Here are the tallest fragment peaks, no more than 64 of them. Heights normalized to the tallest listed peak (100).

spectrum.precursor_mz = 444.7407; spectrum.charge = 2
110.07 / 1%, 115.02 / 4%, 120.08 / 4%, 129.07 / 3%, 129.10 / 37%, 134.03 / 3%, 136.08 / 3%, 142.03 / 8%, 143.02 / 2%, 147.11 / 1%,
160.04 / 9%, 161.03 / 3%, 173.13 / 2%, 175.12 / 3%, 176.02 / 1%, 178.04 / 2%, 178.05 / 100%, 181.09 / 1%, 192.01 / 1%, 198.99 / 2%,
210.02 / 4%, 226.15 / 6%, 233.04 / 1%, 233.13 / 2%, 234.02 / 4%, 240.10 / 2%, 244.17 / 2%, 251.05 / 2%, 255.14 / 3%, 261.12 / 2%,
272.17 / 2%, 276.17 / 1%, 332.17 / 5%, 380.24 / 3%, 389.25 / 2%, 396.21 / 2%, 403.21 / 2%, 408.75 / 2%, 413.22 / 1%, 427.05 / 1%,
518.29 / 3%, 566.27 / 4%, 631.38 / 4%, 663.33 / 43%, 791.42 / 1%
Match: PKPYMPR (99%)
Mods: none | Monoisotopic mass: 887.4687 Da | Mass error: -2.1 ppm | Termini: one end was not made by the enzyme
Peak labels: immonium Y at 136.08, y1 at 175.12, b2 at 226.15, y2-NH3 at 255.14, y2 at 272.17, y5²⁺ at 332.17, y6²⁺ at 396.21, y3 at 403.21, y4 at 566.27, y5 at 663.33, y6 at 791.42

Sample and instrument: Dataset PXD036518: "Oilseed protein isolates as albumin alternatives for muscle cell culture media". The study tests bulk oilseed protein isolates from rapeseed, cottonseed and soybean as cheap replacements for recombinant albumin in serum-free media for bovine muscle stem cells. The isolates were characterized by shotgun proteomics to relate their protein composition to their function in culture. Sample details: organism: Brassica napus; material: rapeseed protein isolate; extract: alkaline extraction, acid precipitation, soluble at pH 7.2, ultrafiltration 3 kDa. The digest was prepared with trypsin. Run on Orbitrap Exploris 480, fragmented with HCD.